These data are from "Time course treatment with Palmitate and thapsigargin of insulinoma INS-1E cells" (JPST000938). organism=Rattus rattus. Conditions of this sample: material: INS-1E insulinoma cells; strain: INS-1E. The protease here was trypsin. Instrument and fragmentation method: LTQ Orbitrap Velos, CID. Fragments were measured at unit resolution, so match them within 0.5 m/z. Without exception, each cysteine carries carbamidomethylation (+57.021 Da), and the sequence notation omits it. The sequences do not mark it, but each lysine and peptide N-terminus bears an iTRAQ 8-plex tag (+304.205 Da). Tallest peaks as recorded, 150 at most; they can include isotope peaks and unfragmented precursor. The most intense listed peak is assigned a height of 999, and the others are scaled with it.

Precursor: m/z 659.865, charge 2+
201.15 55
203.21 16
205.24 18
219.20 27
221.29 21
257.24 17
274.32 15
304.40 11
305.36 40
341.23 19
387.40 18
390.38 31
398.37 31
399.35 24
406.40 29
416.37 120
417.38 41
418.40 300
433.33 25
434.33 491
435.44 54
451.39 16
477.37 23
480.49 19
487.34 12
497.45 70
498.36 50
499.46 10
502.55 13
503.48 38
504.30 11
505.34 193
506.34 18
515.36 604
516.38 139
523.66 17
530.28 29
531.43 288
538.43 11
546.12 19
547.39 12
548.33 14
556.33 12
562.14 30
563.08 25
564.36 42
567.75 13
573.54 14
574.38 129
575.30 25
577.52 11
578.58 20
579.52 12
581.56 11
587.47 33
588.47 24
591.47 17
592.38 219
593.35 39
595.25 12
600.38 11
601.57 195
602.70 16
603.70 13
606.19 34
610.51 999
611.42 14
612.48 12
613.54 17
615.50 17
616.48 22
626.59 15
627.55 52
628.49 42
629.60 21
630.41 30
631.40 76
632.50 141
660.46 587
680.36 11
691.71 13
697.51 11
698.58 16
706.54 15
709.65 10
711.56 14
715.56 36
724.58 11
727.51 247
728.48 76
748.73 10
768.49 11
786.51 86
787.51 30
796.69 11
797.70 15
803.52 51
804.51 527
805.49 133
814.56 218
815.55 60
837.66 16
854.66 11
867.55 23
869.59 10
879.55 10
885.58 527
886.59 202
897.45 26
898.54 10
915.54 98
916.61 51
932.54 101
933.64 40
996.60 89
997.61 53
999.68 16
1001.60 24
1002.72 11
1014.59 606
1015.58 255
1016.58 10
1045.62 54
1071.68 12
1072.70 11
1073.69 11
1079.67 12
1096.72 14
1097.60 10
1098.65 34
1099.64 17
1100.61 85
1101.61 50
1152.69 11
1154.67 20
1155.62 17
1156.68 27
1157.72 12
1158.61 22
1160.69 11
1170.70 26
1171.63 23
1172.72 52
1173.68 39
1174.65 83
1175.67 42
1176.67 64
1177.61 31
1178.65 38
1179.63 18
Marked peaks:
515.36	y4
804.51	b5
885.58	y8
434.33	b1
727.51	y6
592.38	b3
814.56	y7
886.59	y8 isotope
601.57	b8(2+)
505.34	b2
516.38	y4 isotope
805.49	b5 isotope
574.38	b3-H2O
932.54	b6
915.54	b6-NH3
786.51	b5-H2O
728.48	y6 isotope
815.55	y7 isotope
1045.62	b7
435.44	b1 isotope
916.61	b6-NH3 isotope
564.36	a3
933.64	b6 isotope
593.35	b3 isotope
630.41	y5
787.51	b5-H2O isotope
406.40	a1
575.30	b3-H2O isotope
477.37	a2
867.55	y8-H2O
506.34	b2 isotope
Possible peptides:
- EASPDQIRV | confident
Mods: only the fixed ones
Chemical formula: C49[13C]7H95N16[15N]O19
Theoretical neutral mass: 1317.7195 Da
Share of listed intensity explained: 44%
Cleavages seen: 8 of 8
Order not shown by the fragments: none